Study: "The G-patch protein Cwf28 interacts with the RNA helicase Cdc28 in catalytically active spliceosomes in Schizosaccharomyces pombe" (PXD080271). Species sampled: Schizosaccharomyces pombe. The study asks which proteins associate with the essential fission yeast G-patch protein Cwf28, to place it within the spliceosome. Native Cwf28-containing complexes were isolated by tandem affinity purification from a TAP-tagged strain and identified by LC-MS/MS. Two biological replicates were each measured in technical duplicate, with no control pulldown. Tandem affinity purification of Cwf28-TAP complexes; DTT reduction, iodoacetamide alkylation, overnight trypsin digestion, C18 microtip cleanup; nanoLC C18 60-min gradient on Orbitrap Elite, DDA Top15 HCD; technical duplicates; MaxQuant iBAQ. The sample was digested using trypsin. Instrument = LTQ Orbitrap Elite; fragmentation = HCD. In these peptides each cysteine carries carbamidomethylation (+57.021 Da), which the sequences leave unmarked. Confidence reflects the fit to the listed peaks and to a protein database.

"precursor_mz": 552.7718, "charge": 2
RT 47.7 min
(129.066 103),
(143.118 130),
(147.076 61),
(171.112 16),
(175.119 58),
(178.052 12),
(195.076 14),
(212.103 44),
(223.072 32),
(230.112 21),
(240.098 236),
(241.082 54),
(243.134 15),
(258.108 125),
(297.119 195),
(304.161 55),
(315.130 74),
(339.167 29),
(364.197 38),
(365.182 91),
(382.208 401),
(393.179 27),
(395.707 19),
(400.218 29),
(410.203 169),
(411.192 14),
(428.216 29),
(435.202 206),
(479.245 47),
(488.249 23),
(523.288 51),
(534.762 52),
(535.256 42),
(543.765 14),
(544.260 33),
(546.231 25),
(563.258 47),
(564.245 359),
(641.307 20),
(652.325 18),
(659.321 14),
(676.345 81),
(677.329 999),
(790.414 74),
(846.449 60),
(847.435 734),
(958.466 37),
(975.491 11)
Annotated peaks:
mz,ion
143.118,internal-GI-CO
171.112,internal-GI
175.119,y1
230.112,a2
240.098,b2-H2O
241.082,b2-NH3
243.134,internal-LQ[+0.9840]
258.108,b2
297.119,b3-H2O
304.161,y2
315.130,b3
339.167,y5^2+
395.707,y6^2+
400.218,a4
410.203,b4-H2O
428.216,b4
435.202,y3
479.245,y8-H2O^2+
488.249,y8^2+
523.288,b5-H2O
543.765,precursor-H2O^2+
544.260,precursor-NH3^2+
546.231,y4-H2O
564.245,y4
652.325,b6-H2O
659.321,y5-H2O
677.329,y5
790.414,y6
847.435,y7
958.466,y8-NH3
975.491,y8
Call: EQGILQ[+0.9840]MER (prob. 99%)
Molecular formula: C45H77N13O17S
Precursor error: +0.8 ppm
Bonds covered: 8 of 8
Taxon: Schizosaccharomyces pombe
Neutral mass: 1103.529 Da
Order not shown by the fragments: none